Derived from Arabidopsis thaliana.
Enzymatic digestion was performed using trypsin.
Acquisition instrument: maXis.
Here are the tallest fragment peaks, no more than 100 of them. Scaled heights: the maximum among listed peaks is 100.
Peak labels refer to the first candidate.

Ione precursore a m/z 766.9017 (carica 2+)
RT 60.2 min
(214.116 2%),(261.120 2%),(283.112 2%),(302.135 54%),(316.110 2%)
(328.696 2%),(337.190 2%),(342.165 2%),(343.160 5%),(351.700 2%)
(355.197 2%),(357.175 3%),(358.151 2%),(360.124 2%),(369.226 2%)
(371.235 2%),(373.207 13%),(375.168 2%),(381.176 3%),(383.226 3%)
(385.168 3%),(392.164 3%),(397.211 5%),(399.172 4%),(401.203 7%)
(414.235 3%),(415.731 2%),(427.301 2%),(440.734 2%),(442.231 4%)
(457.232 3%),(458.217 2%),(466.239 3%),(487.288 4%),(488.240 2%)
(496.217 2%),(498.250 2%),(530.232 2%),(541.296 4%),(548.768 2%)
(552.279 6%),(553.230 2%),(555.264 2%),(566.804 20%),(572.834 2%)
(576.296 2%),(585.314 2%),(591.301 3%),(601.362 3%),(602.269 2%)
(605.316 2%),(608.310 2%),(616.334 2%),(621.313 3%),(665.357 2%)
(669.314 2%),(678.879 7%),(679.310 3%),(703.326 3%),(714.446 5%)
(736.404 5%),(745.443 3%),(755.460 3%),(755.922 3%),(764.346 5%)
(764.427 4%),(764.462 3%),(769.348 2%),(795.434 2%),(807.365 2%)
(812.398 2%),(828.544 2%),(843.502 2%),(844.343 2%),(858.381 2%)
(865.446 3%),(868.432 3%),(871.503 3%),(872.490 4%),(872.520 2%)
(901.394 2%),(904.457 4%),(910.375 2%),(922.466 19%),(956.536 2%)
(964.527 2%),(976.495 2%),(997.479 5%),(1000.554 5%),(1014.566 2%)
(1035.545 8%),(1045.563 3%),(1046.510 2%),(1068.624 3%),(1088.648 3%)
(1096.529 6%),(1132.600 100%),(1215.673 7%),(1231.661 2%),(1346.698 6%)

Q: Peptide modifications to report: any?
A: No modifications to list.

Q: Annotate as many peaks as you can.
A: {"y10": 1132.600, "b3": 302.135, "y10^2": 566.804, "y8": 922.466, "a4": 373.207, "y9": 1035.545, "b4": 401.203, "y12": 1346.698, "y4": 552.279, "internal PLGE": 397.211, "y6": 736.404, "y8-H2O": 904.457, "b9": 868.432, "y7": 865.446, "y11^2": 616.334, "y11": 1231.661, "b5": 498.250, "y5": 665.357}

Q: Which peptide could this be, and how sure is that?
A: {"SVDVPLGEALETFR": "high, 99%"}

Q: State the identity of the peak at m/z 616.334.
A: The m/z 616.334 peak is y11^2, meaning the last 11 residues (VPLGEALETFR), charge 2+.

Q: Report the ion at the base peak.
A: At m/z 1132.600: y10, corresponding to the last 10 residues (PLGEALETFR), charge 1+.